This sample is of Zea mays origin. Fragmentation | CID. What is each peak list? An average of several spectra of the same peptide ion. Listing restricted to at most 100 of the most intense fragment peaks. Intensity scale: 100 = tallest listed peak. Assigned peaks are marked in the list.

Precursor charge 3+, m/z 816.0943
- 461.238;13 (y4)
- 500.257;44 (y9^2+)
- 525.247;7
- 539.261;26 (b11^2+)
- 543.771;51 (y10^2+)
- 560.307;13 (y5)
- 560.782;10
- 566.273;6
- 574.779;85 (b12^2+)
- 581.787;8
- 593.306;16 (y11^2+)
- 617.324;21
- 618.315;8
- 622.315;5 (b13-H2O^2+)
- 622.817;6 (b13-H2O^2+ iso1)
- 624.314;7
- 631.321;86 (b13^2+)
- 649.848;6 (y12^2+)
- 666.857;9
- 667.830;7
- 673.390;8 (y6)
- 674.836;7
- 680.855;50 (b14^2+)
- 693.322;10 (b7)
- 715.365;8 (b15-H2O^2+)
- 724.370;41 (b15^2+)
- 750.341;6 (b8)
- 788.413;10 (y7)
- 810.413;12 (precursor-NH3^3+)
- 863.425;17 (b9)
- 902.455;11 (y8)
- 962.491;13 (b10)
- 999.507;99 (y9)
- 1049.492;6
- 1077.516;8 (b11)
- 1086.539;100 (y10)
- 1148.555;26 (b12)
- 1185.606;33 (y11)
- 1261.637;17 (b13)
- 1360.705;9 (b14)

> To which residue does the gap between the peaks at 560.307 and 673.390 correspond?
Subtraction gives 113.083, which matches the residue mass of leucine or isoleucine (L/I) (113.084).

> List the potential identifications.
GGEAHQLGLVDALVSPNDLVNTAR (confidence 99%)